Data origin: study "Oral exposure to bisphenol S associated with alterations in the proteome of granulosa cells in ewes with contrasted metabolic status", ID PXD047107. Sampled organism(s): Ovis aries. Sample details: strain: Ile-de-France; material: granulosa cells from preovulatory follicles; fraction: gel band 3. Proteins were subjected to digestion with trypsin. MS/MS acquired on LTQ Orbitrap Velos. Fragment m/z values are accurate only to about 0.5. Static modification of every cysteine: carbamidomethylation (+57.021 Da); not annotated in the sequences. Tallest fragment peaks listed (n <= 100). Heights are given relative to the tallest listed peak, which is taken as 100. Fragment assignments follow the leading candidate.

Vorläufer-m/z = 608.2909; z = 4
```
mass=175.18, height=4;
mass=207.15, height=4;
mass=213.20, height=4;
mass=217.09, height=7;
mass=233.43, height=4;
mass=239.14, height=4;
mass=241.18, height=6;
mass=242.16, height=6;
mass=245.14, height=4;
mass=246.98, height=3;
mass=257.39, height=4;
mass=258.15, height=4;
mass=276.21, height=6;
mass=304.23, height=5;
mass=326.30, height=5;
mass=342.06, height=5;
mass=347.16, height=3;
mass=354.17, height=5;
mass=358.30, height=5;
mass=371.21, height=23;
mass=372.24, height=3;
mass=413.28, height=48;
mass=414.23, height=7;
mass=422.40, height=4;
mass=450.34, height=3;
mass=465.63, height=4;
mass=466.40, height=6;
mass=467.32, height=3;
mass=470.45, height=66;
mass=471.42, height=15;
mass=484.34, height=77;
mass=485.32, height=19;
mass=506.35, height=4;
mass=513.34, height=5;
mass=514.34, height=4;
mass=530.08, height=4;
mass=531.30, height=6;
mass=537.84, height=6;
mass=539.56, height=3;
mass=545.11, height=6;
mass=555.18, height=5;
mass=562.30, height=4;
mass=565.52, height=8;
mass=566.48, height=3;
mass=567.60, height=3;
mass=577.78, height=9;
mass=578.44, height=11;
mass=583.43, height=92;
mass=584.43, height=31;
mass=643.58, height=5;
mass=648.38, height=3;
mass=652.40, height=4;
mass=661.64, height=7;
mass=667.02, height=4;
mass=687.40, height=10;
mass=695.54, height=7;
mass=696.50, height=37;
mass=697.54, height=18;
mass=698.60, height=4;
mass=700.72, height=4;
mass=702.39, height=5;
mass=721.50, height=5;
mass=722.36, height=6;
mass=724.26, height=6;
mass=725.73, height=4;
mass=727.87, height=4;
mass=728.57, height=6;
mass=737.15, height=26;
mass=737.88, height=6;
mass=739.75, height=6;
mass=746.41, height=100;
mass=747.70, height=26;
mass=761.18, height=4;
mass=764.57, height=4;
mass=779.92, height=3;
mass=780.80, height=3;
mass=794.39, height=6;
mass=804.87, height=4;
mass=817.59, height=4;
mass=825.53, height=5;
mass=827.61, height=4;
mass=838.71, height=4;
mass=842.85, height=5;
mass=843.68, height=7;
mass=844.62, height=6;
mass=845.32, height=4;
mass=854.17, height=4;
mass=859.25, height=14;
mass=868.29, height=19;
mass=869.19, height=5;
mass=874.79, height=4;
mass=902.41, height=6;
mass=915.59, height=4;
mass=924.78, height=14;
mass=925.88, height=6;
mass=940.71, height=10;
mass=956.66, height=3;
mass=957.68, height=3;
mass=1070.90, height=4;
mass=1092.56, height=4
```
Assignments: 175.18 is y1, 276.21 is y2, 413.28 is y3, 484.34 is y4, 583.43 is y5, 696.50 is y6, 940.71 is y8, 258.15 is b2, 371.21 is b3, 531.30 is b4, 1092.56 is b9, 868.29 is b15^2+, 924.78 is b16^2+, 825.53 is y7-H2O, 737.15 is b13-H2O^2+, 859.25 is b15-H2O^2+ or b15-NH3^2+, 372.24 is b3 13C, 414.23 is y3 13C, 485.32 is y4 13C, 584.43 is y5 13C, 697.54 is y6 13C
Best candidate: CPLCSCSARPEATPFLVAHTR
Probability correct: 0.99
PTMs: only the fixed ones
Theoretical neutral mass: 2429.1402 Da
Mass error: -2.4 ppm
Precursor neutral mass: 2429.134 Da
Order taken from the database: C1-P2, S5-R9, P10-T13, P14-F15